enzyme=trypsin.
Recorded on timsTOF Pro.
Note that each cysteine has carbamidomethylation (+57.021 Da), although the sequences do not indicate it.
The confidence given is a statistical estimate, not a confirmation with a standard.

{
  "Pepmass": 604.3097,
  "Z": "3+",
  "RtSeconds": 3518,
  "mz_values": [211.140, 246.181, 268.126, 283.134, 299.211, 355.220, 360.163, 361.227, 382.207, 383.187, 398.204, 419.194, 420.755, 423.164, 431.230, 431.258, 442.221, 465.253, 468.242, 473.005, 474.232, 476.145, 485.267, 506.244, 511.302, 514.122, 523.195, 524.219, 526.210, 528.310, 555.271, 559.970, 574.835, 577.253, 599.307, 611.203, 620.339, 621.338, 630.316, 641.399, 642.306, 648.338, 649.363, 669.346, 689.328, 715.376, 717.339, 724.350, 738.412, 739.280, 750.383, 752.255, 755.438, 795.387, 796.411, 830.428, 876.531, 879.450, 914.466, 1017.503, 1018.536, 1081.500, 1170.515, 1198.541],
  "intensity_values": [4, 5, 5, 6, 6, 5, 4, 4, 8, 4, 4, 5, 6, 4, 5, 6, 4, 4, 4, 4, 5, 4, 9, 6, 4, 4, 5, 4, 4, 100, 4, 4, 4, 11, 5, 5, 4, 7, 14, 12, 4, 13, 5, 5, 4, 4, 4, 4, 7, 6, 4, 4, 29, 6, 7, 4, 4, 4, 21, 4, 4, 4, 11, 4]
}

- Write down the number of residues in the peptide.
  The peptide has 16 residues.

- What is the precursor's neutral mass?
  By the relation M = (m/z − 1.00728) × 3, M is 1809.907 Da.

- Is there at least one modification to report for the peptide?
  No, none to report.

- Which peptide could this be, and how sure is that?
    KDGIAYFTCNIPANVK, probability 99%

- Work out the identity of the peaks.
  246.181: y2
382.207: internal-PANV
398.204: b7^2+
431.258: y4
468.242: b5-17
485.267: b5
523.195: internal-FTCN
528.310: y5
577.253: b10-17^2+
620.339: a6
630.316: b6-18
641.399: y6
642.306: b11^2+
648.338: b6
717.339: b13-18^2+
738.412: y7-17
755.438: y7
1170.515: b10

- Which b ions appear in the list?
  b5, b6, b7, b10 and b11.

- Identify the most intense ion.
  For m/z 528.310, the assignment is y5: the last 5 residues (PANVK), charge 1+.

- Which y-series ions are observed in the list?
  y2, y4, y5, y6 and y7.